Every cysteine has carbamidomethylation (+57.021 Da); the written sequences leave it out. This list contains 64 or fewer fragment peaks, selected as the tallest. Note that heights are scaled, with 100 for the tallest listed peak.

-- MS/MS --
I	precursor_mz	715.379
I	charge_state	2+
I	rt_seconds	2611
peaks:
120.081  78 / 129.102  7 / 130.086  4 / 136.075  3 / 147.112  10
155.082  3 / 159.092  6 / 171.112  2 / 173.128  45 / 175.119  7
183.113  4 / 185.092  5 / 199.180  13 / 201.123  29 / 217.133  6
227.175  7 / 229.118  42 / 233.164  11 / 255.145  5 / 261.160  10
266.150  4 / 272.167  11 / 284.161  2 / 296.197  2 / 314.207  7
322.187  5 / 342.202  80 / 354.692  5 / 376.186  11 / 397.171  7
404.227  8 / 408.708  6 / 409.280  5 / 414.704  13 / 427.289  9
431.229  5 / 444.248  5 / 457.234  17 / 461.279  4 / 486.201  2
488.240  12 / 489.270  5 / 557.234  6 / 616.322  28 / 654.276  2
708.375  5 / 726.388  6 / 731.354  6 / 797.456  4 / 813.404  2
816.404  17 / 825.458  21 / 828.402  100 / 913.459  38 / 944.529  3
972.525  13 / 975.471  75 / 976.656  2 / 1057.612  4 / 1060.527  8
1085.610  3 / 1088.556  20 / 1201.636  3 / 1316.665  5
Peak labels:
| m/z | ion |
|---|---|
| 120.081 | immonium F |
| 175.119 | y1 |
| 199.180 | int LI-CO |
| 201.123 | a2 |
| 227.175 | int LI |
| 229.118 | b2 |
| 233.164 | int IF-CO |
| 255.145 | y2-NH3 |
| 261.160 | int IF |
| 314.207 | a3 |
| 342.202 | b3 |
| 414.704 | y7++ |
| 486.201 | int PDCL |
| 488.240 | y8++ |
| 489.270 | int DLIF |
| 557.234 | int PDCLA |
| 616.322 | y5 |
| 731.354 | y6 |
| 828.402 | y7 |
| 975.471 | y8 |
| 1088.556 | y9 |
| 1201.636 | y10 |
| 1316.665 | y11 |
Top hit: IDLIFPDCLAPR, 0.99
Modified residues: only the fixed ones
Chemical formula: C65H104N16O18S
Calculated mass: 1428.7435 Da
Intensity explained: 63%
Bond coverage: 8 of 11
Residues whose order the peaks leave open: C8-P11

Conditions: The sample is from Homo sapiens. The sample: material: urine; clinical group: healthy; extract: protein fraction (ultrafiltration retentate, digested); fraction: fraction 3-5; method: LC-MS/MS, Q Exactive. For these spectra the fragmentation method was HCD.